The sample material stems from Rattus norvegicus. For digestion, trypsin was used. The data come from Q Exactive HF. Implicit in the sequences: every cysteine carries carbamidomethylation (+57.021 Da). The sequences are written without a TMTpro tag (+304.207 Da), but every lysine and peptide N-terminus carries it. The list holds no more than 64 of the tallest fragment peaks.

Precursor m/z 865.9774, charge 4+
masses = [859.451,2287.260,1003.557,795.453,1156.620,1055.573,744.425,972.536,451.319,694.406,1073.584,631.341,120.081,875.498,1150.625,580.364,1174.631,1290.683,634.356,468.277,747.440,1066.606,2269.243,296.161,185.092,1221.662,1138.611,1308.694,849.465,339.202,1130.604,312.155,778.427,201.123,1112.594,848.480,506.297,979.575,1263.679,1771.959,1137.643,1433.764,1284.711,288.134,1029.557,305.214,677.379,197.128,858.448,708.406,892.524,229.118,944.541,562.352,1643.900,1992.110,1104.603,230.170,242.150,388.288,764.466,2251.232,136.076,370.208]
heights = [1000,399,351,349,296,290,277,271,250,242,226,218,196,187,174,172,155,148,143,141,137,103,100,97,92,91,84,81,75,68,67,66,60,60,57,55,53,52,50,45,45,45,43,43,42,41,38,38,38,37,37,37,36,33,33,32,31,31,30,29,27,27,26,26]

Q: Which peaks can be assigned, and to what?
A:
451.319  y1 +K
580.364  y2 +E
694.406  y3 +N
795.453  y4 +T
979.575  y6 +LA
1066.606  y7 +S
1137.643  y8 +A
1284.711  y9 +F
1992.110  y15
2287.260  y18 +PPT
468.277  b1 +Y
631.341  b2 +Y
744.425  b3 +L
859.451  b4 +D
972.536  b5 +I
1073.584  b6 +T
1174.631  b7 +T
562.352  y2-H2O
677.379  y3-NH3
778.427  y4-NH3
848.480  y5-H2O
849.465  y5-NH3
2269.243  y18-H2O
1055.573  b6-H2O
1156.620  b7-H2O
944.541  a5
201.123  internal-SL
229.118  internal-LD
242.150  internal-LQ
296.161  internal-TPP
339.202  internal-PLQ
370.208  internal-QLQ
506.297  internal-PPTPL
634.356  internal-PPTPLQ
708.406  internal-PLQLQQ
120.081  imm(F)
136.076  imm(Y)
305.214  tag ion

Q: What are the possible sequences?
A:
- YYLDITTPPTPLQLQQFASLATNEK | secure

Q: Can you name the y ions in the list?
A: y1, y2, y3, y4, y6, y7, y8, y9, y15 and y18.

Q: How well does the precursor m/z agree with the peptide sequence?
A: Referenced to the computed m/z of 865.9769, the error is +0.5 ppm.

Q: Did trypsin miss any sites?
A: No missed sites.